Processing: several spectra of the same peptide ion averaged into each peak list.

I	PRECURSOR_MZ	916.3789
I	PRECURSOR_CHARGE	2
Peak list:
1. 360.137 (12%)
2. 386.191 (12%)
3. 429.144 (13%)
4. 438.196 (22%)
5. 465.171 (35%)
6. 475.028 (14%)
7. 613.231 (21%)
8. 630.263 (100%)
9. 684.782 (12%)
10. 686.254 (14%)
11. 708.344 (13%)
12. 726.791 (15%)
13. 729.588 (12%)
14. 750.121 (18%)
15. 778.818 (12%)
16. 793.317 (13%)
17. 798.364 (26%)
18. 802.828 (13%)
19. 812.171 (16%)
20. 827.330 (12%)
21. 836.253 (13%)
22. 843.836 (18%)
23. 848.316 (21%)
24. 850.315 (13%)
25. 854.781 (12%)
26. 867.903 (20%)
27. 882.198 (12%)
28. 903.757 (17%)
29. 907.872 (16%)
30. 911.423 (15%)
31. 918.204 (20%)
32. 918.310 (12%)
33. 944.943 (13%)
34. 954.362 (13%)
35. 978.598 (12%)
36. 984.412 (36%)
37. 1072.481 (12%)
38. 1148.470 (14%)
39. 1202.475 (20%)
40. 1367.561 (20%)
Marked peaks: 360.137 y3-H2O, 465.171 y4, 613.231 b5-NH3, 630.263 b5, 798.364 b7, 848.316 y7, 907.872 parent-NH3²⁺, 984.412 b9, 1202.475 y11, 1367.561 b12
Possible sequences: {"KDEEQPAGEYGYSETE": "90%"}
Bonds covered: 4 of 15
Order taken from the database: K1-Q5, P6-A7, G8-E9, Y10-Y12, S13-E16

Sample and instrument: The sample originates from Zea mays. Frag. method: CID.